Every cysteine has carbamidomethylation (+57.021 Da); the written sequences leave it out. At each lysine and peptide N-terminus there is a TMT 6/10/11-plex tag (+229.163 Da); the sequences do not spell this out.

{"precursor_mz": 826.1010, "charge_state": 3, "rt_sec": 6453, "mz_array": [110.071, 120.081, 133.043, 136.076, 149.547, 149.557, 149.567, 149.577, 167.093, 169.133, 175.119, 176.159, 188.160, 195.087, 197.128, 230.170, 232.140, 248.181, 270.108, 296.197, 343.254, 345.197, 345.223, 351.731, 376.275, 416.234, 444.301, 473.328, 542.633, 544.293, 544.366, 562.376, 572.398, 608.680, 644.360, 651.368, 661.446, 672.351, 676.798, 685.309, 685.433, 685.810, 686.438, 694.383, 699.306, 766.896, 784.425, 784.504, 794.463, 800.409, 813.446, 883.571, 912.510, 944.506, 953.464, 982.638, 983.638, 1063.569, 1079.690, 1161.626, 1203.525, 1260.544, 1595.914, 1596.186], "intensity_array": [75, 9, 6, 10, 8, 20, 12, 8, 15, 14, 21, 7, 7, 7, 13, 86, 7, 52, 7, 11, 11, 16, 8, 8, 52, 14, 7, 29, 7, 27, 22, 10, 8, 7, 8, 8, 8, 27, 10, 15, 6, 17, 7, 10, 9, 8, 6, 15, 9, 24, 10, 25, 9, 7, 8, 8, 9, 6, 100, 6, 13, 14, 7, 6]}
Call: DAQQQCQDGHPVVVNILIGR [99%]
Modifications: only the fixed ones
Formula: C102[13C]4H175N32[15N]O33S
Theoretical neutral mass: 2475.2855 Da
Error: -1.8 ppm
Explained intensity: 57%
Residues the ladder does not order: C6-D8
Annotated peaks: y_1 175.119 | y_2 232.140 | y_3 345.223 | y_6 685.433 | y_7 784.504 | y_8 883.571 | y_9 982.638 | y_10 1079.690 | b_1 345.197 | b_2 416.234 | b_3 544.293 | b_4 672.351 | b_5 800.409 | b_8 1203.525 | b_9 1260.544 | b_10++ 699.306 | b_15++ 953.464 | a_4 644.360 | int(GH-CO) 167.093 | int(PV-CO) 169.133 | int(GH) 195.087 | int(PV) 197.128 | int(PVV) 296.197 | imm(H) 110.071 | imm(C(cam)) 133.043 | tag ion 230.170 | y_9 13C 983.638

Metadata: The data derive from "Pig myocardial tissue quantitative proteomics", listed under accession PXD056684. The sample material stems from Sus scrofa domesticus. Conditions of this sample: strain: Large White; material: myocardial tissue. The proteins underwent trypsin digestion. Instrument used: Orbitrap Fusion. Fragmentation used: HCD.